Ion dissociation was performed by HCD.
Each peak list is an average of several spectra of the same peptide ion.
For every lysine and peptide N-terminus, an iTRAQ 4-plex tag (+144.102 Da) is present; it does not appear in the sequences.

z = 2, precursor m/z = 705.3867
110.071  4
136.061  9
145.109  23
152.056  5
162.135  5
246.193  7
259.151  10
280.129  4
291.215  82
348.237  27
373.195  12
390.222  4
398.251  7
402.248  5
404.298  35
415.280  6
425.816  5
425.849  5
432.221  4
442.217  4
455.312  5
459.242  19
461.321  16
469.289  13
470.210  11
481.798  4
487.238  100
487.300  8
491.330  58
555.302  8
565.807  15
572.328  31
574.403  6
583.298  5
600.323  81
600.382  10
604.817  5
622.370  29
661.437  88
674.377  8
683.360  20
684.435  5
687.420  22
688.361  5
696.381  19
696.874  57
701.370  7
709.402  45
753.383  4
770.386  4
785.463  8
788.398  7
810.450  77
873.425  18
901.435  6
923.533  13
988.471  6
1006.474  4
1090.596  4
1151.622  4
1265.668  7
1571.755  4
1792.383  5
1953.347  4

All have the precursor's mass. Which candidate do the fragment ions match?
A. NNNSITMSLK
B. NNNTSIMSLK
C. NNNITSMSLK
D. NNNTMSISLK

NNNITSMSLK, labeled C. A count of matched b and y ions gives 11 for A, 11 for B, 15 for C and 9 for D.

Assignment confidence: near certain, 99%
Assigned peaks: 145.109: intact tag, 259.151: b1, 291.215: y1, 373.195: b2, 404.298: y2, 459.242: a3, 470.210: b3-NH3, 487.238: b3, 491.330: y3, 572.328: a4, 583.298: b4-NH3, 600.323: b4, 622.370: y4, 683.360: b5-H2O, 696.381: precursor-H2O++, 696.874: precursor-NH3++, 701.370: b5, 709.402: y5, 770.386: b6-H2O, 788.398: b6, 810.450: y6, 901.435: b7-H2O, 923.533: y7, 988.471: b8-H2O, 1006.474: b8, 1151.622: y9